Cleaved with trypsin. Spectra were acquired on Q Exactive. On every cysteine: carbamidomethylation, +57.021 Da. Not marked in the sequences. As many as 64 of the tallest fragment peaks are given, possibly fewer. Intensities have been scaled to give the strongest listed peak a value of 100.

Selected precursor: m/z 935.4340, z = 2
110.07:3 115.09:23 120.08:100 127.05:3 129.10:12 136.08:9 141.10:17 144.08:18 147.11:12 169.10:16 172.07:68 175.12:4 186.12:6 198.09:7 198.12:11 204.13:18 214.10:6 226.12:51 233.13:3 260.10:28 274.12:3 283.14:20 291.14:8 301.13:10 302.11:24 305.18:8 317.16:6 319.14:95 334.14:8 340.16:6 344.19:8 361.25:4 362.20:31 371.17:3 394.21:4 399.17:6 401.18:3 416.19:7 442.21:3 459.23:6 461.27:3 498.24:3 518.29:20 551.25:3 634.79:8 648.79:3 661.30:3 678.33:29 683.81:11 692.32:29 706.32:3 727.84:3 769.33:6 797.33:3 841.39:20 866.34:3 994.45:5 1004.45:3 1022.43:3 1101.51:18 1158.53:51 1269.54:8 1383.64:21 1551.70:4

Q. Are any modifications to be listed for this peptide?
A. No modifications to list.

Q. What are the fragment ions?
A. 120.08 is immonium F; 319.14 is b3; 172.07 is b2; 1158.53 is y11; 226.12 is internal PQ; 362.20 is y4; 692.32 is y13++; 678.33 is y7; 302.11 is b3-NH3; 1383.64 is y13; 518.29 is y6; 841.39 is y8; 283.14 is internal PQG; 1101.51 is y10; 204.13 is y2; 144.08 is a2; 141.10 is internal PA-CO; 169.10 is internal PA; 147.11 is y1; 129.10 is y1-H2O; 198.12 is internal PQ-CO; 683.81 is y13-NH3++; 301.13 is b3-H2O; 136.08 is immonium Y; 344.19 is y4-H2O; 291.14 is a3; 305.18 is y3; 634.79 is y12-H2O++; 416.19 is b4; 186.12 is y2-H2O; 399.17 is b4-NH3; 394.21 is internal PAPQ; 461.27 is y5; 1004.45 is y9; 551.25 is y10++; 727.84 is y14++; 706.32 is internal PQGPYY; 661.30 is y7-NH3

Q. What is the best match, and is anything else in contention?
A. NGFPAPQGPYYCGVGTGK, probability 0.99

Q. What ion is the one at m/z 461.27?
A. m/z 461.27 is due to y5, that is, the last 5 residues (VGTGK), charge 1+.

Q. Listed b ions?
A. b2, b3 and b4.